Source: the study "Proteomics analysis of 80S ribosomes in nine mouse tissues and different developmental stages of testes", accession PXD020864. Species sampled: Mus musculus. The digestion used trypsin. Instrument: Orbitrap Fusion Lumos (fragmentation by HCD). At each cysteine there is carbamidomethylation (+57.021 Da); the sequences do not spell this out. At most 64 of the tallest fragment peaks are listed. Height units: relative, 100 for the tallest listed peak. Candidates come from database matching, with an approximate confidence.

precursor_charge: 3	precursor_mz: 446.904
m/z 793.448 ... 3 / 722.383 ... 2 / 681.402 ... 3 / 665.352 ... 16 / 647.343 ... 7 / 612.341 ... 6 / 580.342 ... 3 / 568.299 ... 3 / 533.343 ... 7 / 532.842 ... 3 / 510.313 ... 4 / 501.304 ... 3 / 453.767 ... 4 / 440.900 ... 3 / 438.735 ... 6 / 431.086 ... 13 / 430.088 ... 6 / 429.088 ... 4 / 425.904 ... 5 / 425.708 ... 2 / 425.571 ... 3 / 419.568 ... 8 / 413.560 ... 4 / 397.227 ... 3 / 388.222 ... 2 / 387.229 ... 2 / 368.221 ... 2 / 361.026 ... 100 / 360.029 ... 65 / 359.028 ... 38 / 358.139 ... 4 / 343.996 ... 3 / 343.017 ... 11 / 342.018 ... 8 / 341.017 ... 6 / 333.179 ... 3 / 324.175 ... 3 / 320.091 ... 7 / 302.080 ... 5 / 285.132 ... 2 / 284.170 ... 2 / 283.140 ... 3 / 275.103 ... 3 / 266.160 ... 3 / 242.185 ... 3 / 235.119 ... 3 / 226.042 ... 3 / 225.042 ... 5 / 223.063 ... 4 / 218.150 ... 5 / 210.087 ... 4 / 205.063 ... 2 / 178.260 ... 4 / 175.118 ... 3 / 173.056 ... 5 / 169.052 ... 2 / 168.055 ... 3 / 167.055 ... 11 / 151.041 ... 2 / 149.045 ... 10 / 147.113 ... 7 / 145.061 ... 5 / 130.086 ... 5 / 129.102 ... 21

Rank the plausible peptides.
N[Deamidated]GM[Oxidation]ILKPHFHK
Probability correct: 99%

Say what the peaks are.
129.10 → y1-H2O
130.09 → y1-NH3
145.06 → a2
147.11 → y1
173.06 → b2
266.16 → y2-H2O
284.17 → y2
302.08 → b3-H2O
320.09 → b3
333.18 → y5²⁺
397.23 → y6²⁺
425.57 → parent-CH4SO³⁺
425.90 → parent-CH4SO³⁺ isotope
440.90 → parent-H2O³⁺
453.77 → y7²⁺
510.31 → y8²⁺
568.30 → y4
580.34 → y10-CH4SO²⁺
612.34 → y10²⁺
665.35 → y5
793.45 → y6

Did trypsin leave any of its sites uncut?
There are none.

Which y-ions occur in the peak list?
y1, y2, y4, y5, y6, y7, y8 and y10.

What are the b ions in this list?
b2 and b3.